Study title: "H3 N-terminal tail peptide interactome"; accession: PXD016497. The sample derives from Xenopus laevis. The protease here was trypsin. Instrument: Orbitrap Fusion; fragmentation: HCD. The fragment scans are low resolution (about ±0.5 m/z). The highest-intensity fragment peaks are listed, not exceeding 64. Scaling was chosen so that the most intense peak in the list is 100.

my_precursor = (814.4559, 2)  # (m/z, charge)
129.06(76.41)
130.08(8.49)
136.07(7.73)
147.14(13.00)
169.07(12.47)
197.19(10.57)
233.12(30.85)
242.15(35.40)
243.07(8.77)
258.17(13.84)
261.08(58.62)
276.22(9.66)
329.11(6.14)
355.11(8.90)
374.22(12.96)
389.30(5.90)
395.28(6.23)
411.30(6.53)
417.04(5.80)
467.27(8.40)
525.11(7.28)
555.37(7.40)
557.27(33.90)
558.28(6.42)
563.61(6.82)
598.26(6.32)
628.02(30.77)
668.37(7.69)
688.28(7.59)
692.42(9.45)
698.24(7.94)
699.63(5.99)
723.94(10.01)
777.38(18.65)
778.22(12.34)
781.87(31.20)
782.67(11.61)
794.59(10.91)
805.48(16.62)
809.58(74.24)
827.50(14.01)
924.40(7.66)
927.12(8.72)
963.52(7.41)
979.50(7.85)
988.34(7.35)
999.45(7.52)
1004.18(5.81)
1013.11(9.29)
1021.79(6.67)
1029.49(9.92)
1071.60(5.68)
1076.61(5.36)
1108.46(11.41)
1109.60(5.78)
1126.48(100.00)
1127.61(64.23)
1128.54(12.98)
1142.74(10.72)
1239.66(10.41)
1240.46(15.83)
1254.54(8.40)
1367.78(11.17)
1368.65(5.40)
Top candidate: FLLKPTQNEPAIEK
Confidence: 99%
Other possibilities: none
PTMs: none | Molecular formula: C75H122N18O22 | Monoisotopic mass: 1626.8981 Da | Error: -0.5 ppm | Share of listed intensity explained: 54% | Cleavages seen: 8 of 13 | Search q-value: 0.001 | Neutral mass: 1626.897 Da
Peak annotations:
mz,ion
147.14,y1
276.22,y2
389.30,y3
557.27,y5
1029.49,y9
1126.48,y10
1254.54,y11
628.02,y11++
1367.78,y12
261.08,b2
374.22,b3
1071.60,b9
1239.66,b11
129.06,y1-H2O
258.17,y2-H2O
668.37,y6-H2O
1108.46,y10-H2O
924.40,b8-H2O
233.12,a2
805.48,p-H2O++
558.28,y5 13C
1127.61,y10 13C
1368.65,y12 13C